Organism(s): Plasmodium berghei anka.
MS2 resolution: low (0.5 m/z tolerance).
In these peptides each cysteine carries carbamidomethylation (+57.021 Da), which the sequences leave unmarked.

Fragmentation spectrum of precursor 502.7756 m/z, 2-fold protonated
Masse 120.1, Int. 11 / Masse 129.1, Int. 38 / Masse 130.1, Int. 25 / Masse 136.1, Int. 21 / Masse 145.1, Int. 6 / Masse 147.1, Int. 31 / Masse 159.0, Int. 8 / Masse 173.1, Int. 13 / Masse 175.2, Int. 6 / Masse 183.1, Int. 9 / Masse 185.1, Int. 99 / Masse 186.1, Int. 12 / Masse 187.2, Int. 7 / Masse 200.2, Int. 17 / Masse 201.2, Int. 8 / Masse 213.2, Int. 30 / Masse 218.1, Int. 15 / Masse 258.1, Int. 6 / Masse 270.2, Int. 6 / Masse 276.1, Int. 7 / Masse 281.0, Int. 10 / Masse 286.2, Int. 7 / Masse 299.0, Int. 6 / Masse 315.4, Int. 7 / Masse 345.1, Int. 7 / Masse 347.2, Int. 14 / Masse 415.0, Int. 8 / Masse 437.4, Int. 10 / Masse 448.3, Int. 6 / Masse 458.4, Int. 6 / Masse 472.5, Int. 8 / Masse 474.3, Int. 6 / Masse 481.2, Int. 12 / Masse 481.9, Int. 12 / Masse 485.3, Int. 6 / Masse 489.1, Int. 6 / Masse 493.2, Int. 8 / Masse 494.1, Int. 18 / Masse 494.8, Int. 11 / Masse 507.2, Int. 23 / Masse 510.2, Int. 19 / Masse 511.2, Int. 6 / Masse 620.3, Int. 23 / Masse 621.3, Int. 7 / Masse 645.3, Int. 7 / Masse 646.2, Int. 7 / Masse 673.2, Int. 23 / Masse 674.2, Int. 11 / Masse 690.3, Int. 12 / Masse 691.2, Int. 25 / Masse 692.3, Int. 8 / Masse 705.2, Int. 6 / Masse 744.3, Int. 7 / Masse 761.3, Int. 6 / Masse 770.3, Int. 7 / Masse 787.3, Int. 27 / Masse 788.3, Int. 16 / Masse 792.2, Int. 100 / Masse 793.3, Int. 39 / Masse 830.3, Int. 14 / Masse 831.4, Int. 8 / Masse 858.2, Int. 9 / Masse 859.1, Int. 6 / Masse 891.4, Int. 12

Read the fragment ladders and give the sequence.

At charge 2+, a precursor m/z of 502.7756 gives a neutral mass of 1003.537 Da.

Reading from the C-terminal end, the y series starts at water plus a proton (19.018):
y1 147.1: +128.1 = K/Q
y2 276.1: +129.0 = E
y3 347.2: +71.1 = A
y4 507.2: +160.0 = C(+57.02)
y5 620.3: +113.1 = L/I
y6 691.2: +70.9 = A
y7 792.2: +101.0 = T
y8 891.4: +99.2 = V
Taking the last y ion from MH+ leaves 113.1 = L/I

We match the spectrum to LVTALCAEK, calculated mass 1003.537 Da. These steps cannot tell L from I or K from Q.

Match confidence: 0.99
Peak annotations:
m/z 147.1: y(1) +K
m/z 276.1: y(2) +E
m/z 347.2: y(3) +A
m/z 507.2: y(4) +C
m/z 620.3: y(5) +L
m/z 691.2: y(6) +A
m/z 792.2: y(7) +T
m/z 891.4: y(8) +V
m/z 213.2: b(2) +LV
m/z 129.1: y(1)-H2O
m/z 258.1: y(2)-H2O
m/z 489.1: y(4)-H2O
m/z 673.2: y(6)-H2O
m/z 185.1: a(2)
m/z 286.2: a(3)
m/z 621.3: y(5) 13C
m/z 674.2: y(6)-H2O 13C
m/z 692.3: y(6) 13C
m/z 793.3: y(7) 13C